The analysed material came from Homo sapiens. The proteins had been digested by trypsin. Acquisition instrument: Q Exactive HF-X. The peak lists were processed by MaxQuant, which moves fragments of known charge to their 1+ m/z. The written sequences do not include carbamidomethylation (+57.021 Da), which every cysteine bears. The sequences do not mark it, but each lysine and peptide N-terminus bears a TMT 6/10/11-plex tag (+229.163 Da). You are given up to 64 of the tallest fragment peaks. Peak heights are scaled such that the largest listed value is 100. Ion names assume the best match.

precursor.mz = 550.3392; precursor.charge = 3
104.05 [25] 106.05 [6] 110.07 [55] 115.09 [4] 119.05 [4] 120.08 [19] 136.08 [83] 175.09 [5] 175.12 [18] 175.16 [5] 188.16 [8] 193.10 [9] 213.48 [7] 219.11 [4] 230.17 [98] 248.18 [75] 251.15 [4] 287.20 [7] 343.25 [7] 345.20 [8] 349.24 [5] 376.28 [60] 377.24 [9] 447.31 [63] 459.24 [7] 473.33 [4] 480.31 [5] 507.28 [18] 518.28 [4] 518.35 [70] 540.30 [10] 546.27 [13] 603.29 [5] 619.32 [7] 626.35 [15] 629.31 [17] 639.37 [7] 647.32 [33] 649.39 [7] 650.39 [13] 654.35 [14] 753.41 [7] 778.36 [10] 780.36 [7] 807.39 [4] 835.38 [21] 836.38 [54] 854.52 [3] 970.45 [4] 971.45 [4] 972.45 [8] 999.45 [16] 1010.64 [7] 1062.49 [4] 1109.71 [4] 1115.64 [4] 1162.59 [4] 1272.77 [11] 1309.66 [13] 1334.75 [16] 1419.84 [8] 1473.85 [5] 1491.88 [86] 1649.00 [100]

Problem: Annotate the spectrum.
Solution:
  376.28 y1 +K
  1010.64 y4 +YNK
  1109.71 y5 +V
  1272.77 y6 +Y
  377.24 b1 +F
  540.30 b2 +Y
  639.37 b3 +V
  349.24 a1
  1649.00 precursor
  120.08 immonium F
  136.08 immonium Y
  230.17 whole tag

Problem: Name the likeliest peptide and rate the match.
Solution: FYVYNKK (prob. 85%)

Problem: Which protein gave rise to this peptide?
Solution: Serine beta-lactamase-like protein LACTB, mitochondrial (LACTB, P83111), residues 374 to 380.